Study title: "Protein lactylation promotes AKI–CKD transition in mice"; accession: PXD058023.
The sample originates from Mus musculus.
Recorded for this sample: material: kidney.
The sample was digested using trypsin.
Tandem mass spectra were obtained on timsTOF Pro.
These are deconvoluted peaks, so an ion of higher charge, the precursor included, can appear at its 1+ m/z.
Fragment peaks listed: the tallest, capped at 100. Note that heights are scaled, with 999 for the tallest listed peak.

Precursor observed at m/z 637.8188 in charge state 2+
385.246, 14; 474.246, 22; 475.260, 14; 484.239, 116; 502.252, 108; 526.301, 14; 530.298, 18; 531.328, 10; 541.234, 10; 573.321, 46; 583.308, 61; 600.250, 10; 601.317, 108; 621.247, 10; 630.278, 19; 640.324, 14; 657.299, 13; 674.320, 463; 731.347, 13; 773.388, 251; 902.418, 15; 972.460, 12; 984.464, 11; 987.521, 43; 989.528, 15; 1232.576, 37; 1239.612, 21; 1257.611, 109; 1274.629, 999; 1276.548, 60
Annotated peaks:
internal-AK(+86.04)V	385.246
b4-18	484.239
b4	502.252
a5	573.321
b5-18	583.308
b5	601.317
b6-18	640.324
y6-17	657.299
y6	674.320
y7	773.388
b9	972.460
y8	987.521
precursor	1274.629
Assignment: ESAK(+86.04)VGDQAQR (0.40) / none of these (0.60)